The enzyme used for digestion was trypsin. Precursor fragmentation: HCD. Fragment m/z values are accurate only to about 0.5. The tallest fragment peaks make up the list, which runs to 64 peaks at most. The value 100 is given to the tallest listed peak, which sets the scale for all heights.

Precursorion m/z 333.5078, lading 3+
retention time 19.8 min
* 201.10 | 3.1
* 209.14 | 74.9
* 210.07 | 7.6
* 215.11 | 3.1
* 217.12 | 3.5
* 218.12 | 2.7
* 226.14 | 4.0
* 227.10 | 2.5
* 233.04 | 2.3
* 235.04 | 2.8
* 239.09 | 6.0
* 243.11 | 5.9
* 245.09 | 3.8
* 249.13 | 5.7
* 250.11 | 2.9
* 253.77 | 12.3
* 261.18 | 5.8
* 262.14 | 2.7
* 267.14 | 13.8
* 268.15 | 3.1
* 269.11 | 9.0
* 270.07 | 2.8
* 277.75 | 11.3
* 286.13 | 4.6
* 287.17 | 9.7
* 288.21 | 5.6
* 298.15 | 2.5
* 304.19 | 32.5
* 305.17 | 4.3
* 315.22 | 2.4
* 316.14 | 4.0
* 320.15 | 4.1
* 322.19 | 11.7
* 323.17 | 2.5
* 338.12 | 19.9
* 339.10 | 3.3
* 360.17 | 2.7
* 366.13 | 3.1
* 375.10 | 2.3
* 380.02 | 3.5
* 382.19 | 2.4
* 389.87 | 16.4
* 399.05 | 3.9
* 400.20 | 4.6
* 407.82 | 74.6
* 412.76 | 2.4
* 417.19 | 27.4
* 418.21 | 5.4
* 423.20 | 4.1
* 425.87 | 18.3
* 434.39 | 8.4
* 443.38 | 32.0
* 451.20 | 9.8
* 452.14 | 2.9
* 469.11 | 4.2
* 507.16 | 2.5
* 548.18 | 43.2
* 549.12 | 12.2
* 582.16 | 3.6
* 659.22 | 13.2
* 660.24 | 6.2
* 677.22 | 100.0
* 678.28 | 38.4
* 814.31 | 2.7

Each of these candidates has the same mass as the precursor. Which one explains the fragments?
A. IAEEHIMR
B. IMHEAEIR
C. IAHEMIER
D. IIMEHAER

Option C.

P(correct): 0.99
Marked peaks:
- y2, 304.19
- y3, 417.19
- y3(2+), 209.14
- y4, 548.18
- y5, 677.22
- y6, 814.31
- y6(2+), 407.82
- y7(2+), 443.38
- b3, 322.19
- b4, 451.20
- b5, 582.16
- y2-H2O, 286.13
- y2-NH3, 287.17
- y7-H2O(2+), 434.39
- y3 M+1, 418.21
- b4 M+1, 452.14
- y4 M+1, 549.12
- y5 M+1, 678.28